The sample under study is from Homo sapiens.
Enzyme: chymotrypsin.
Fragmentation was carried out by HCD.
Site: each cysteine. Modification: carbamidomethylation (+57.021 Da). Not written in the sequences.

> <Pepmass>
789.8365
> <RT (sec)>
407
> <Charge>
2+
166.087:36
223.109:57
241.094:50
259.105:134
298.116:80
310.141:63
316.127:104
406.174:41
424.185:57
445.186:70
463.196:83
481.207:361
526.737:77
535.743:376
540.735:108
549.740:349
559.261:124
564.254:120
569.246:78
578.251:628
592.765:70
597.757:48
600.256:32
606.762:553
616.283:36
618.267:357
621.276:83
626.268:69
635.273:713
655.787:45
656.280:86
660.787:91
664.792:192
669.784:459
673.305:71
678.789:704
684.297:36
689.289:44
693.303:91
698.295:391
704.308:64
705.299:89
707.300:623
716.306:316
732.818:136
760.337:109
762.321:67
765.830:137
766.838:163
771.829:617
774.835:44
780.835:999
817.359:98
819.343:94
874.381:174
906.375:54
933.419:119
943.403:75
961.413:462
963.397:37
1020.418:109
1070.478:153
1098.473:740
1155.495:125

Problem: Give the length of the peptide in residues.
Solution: 20 residues long.

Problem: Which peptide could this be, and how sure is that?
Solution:
1. GGGSGSRGGSGGSHGGGSGF, almost certain, 99%

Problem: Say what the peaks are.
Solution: 166.087 y1 | 223.109 y2 | 310.141 y3 | 424.185 y5 | 481.207 y6 | 618.267 y7 | 705.299 y8 | 762.321 y9 | 819.343 y10 | 906.375 y11 | 963.397 y12 | 1020.418 y13 | 660.787 y16^2 | 704.308 y17^2 | 732.818 y18^2 | 259.105 b4 | 316.127 b5 | 559.261 b7 | 616.283 b8 | 673.305 b9 | 760.337 b10 | 817.359 b11 | 874.381 b12 | 961.413 b13 | 1098.473 b14 | 549.740 b14^2 | 1155.495 b15 | 578.251 b15^2 | 606.762 b16^2 | 635.273 b17^2 | 678.789 b18^2 | 707.300 b19^2 | 406.174 y5-18 | 463.196 y6-18 | 600.256 y7-18 | 241.094 b4-18 | 298.116 b5-18 | 656.280 b9-17 | 943.403 b13-18 | 540.735 b14-18^2 | 569.246 b15-18^2 | 597.757 b16-18^2 | 626.268 b17-18^2 | 669.784 b18-18^2 | 698.295 b19-18^2 | 933.419 a13 | 1070.478 a14 | 780.835 parent-18^2